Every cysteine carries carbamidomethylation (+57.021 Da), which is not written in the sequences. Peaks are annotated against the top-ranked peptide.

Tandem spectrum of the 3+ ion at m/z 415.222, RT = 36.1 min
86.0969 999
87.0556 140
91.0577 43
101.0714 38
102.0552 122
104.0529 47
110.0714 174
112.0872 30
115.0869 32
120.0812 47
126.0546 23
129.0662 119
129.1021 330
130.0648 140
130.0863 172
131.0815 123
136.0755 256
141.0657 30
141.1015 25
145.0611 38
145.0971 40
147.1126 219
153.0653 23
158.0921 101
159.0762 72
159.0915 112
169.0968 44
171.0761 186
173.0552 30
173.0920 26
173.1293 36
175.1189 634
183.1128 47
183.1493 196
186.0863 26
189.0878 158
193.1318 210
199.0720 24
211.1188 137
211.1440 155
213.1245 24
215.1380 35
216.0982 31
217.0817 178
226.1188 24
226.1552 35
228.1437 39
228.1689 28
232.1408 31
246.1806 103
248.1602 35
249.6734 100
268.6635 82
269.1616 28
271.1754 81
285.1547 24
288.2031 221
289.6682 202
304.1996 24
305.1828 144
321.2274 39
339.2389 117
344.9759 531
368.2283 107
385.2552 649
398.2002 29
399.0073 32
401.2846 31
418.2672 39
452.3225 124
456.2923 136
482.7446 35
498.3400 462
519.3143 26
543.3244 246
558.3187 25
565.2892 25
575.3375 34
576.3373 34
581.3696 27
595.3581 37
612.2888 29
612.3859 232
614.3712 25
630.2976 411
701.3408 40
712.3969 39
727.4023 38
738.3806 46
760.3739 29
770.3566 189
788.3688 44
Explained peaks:
175.1189	y1
288.2031	y2
385.2552	y3
193.1318	y3^2
456.2923	y4
543.3244	y5
228.1437	b2
630.2976	b5
701.3408	b6
788.3688	b7
158.0921	y1-NH3
271.1754	y2-NH3
368.2283	y3-NH3
211.1188	b2-NH3
612.2888	b5-H2O
770.3566	b7-H2O
760.3739	a7
131.0815	internal-AS-CO
141.0657	internal-AS-H2O
141.1015	internal-AP-CO
159.0762	internal-AS
169.0968	internal-AP
183.1493	internal-PI-CO
189.0878	internal-TD-CO
199.0720	internal-TD-H2O
211.1440	internal-PI
217.0817	internal-TD
86.0969	immonium L/I
112.0872	immonium R-NH3
159.0915	immonium W
First choice: ARWTDASAPIR
Confidence: near certain, 99%
Formula: C54H86N18O16
Share of listed intensity explained: 51%
Bonds covered: 7 of 10
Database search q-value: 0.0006
Protein: Uncharacterized protein (DPMN_036568, A0A9D4M9N4)
Taxon: Dreissena polymorpha
Measured neutral mass: 1242.644 Da
Termini: one end was not made by the enzyme

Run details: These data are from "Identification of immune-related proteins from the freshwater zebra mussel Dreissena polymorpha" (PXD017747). Organism: Dreissena polymorpha. Proteolytic enzyme: trypsin. The instrument in this experiment was Q Exactive HF.